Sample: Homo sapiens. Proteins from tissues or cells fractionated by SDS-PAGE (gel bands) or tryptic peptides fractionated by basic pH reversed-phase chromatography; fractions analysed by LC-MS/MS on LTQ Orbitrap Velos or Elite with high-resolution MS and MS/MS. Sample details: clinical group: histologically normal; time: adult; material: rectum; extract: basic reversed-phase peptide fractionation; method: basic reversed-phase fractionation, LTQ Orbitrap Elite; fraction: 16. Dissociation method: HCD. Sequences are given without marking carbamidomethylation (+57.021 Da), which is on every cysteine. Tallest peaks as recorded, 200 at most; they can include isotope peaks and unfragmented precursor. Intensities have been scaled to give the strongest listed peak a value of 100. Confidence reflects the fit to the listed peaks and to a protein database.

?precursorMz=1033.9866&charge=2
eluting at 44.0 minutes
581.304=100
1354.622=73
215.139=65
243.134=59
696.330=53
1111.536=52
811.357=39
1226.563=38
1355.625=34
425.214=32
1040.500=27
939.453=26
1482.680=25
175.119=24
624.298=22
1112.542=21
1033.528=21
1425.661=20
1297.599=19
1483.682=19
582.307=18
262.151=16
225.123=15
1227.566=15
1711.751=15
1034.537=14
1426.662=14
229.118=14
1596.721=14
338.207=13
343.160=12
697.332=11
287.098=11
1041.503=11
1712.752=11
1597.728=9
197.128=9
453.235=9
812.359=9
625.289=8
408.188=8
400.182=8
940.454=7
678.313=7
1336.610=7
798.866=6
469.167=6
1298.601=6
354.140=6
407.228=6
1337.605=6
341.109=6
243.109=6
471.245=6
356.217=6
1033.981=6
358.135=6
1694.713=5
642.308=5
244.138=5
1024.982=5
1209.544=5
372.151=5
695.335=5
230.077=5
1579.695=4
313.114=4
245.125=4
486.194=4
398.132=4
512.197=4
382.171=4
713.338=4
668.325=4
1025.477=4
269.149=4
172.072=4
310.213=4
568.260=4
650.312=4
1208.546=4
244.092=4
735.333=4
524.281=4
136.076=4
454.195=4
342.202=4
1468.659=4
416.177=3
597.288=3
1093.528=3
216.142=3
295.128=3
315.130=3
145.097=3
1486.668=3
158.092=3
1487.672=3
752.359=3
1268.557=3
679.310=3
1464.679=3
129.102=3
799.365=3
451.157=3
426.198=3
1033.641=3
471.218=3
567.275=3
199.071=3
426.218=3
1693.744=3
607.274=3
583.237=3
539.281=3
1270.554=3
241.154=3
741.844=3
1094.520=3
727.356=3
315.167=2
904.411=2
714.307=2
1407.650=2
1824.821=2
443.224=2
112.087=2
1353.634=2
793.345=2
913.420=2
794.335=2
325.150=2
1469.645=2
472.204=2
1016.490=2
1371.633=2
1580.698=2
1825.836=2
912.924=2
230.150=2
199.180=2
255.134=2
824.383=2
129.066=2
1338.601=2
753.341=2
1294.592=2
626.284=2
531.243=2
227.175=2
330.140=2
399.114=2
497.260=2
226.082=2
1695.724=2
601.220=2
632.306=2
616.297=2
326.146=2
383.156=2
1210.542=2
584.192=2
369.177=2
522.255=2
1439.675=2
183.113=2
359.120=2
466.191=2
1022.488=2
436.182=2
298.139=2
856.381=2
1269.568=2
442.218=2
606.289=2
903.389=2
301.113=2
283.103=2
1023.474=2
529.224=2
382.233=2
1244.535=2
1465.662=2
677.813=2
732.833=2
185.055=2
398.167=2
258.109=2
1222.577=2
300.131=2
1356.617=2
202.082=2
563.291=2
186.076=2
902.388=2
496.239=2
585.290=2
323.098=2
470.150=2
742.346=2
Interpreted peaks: 112.087 -> imm(R-NH3), 129.066 -> int(GA), 136.076 -> imm(Y), 158.092 -> y1-NH3, 172.072 -> int(NG), 175.119 -> y1, 199.180 -> int(LL-CO), 202.082 -> int(DN-CO), 215.139 -> a2, 216.142 -> a2 isotope, 225.123 -> b2-H2O, 227.175 -> int(LL), 229.118 -> int(LD), 230.077 -> int(DN), 230.150 -> int(TK), 243.109 -> int(NGA), 243.134 -> b2, 244.092 -> int(GAD), 244.138 -> y2-H2O, 245.125 -> y2-NH3, 258.109 -> int(ADA), 262.151 -> y2, 287.098 -> int(DNG), 300.131 -> int(NGAG), 315.130 -> int(AGAD), 338.207 -> b3-H2O, 342.202 -> int(LLD), 343.160 -> int(LDN), 356.217 -> b3, 358.135 -> int(DNGA), 400.182 -> int(LDNG), 408.188 -> y3-NH3, 416.177 -> int(KDDG), 425.214 -> y3, 426.218 -> y3 isotope, 453.235 -> b4-H2O, 471.245 -> b4, 524.281 -> y4, 563.291 -> y5-H2O, 567.275 -> b5-H2O, 568.260 -> b5-NH3, 581.304 -> y5, 582.307 -> y5 isotope, 585.290 -> b5, 624.298 -> b6-H2O, 625.289 -> b6-NH3, 642.308 -> b6, 677.813 -> y13++, 695.335 -> b7-H2O, 696.330 -> y6, 697.332 -> y6 isotope, 732.833 -> y15-H2O++, 741.844 -> y15++, 742.346 -> y15++ isotope, 752.359 -> b8-H2O, 753.341 -> b8-NH3, 793.345 -> y7-H2O, 794.335 -> y7-NH3, 798.866 -> y16++, 799.365 -> y16++ isotope, 811.357 -> y7, 812.359 -> y7 isotope, 824.383 -> b9-NH3, 856.381 -> y17++, 904.411 -> y18-NH3++, 912.924 -> y18++, 913.420 -> y18++ isotope, 939.453 -> y8, 940.454 -> y8 isotope, 1022.488 -> y9-H2O, 1023.474 -> y9-NH3, 1024.982 -> prec-H2O++, 1025.477 -> prec-H2O++ isotope, 1033.981 -> prec++, 1040.500 -> y9, 1041.503 -> y9 isotope, 1093.528 -> y10-H2O, 1111.536 -> y10, 1112.542 -> y10 isotope, 1208.546 -> y11-H2O, 1209.544 -> y11-NH3, 1210.542 -> y11-NH3 isotope, 1226.563 -> y11, 1227.566 -> y11 isotope, 1297.599 -> y12, 1298.601 -> y12 isotope, 1336.610 -> y13-H2O, 1337.605 -> y13-H2O isotope, 1338.601 -> y13-H2O 2nd isotope, 1353.634 -> b14-H2O, 1354.622 -> y13, 1355.625 -> y13 isotope, 1356.617 -> y13 2nd isotope, 1371.633 -> b14, 1407.650 -> y14-H2O, 1425.661 -> y14, 1426.662 -> y14 isotope, 1464.679 -> y15-H2O, 1465.662 -> y15-NH3, 1468.659 -> b15-H2O, 1482.680 -> y15, 1483.682 -> y15 isotope, 1486.668 -> b15, 1487.672 -> b15 isotope, 1579.695 -> y16-NH3, 1580.698 -> y16-NH3 isotope, 1596.721 -> y16, 1597.728 -> y16 isotope, 1693.744 -> y17-H2O, 1694.713 -> y17-NH3, 1695.724 -> y17-NH3 isotope, 1711.751 -> y17, 1712.752 -> y17 isotope, 1824.821 -> y18, 1825.836 -> y18 isotope
Candidate sequences:
* ELLDNGAGADATKDDGVYSR | firm, 99%
Molecular formula: C85H135N25O35; Theoretical neutral mass: 2065.9552 Da; Precursor error: +1.6 ppm; Bonds covered: 18 of 19; Measured neutral mass: 2065.959 Da; Order not shown by the fragments: E1-L2